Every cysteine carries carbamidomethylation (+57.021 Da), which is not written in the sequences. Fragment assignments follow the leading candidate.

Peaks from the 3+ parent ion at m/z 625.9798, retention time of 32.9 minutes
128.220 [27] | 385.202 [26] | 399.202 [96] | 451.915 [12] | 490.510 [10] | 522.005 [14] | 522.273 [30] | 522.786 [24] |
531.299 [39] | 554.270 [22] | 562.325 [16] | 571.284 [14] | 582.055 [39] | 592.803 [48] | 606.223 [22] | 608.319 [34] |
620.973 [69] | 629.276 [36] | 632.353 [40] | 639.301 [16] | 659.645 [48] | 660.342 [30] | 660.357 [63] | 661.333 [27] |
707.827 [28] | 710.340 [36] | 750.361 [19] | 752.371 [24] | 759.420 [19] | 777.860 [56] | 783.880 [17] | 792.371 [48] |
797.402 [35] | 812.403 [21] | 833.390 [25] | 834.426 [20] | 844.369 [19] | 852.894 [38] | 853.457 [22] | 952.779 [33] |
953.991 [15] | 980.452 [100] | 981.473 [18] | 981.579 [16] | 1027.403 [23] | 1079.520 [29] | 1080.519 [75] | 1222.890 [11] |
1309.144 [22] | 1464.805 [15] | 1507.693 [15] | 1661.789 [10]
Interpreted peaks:
mz,ion
571.284,y5+
833.390,y7+
980.452,y8+
1079.520,y9+
531.299,b5+
660.342,b6+
797.402,b7+
399.202,b7++
522.273,b9++
710.340,b12++
554.270,y5-NH3+
Shortlist: {"GRVFAEHVFFDNAPNR": 0.90}
Elemental formula: C85H122N26O23; Theoretical neutral mass: 1874.9176 Da; Matched intensity: 28%; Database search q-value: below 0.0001; Protein: T9SS C-terminal target domain-containing protein (D1632_13500, A0A3M7L785); Residues: 125-140; Organism: Chryseobacterium nematophagum; Observed mass: 1874.918 Da; Order taken from the database: G1-A5, F10-D11, A13-R16

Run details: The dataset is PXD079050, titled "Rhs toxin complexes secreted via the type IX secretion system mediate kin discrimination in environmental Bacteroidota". This one is from Chryseobacterium nematophagum. Proteolysis: trypsin. Tandem mass spectra were obtained on timsTOF HT.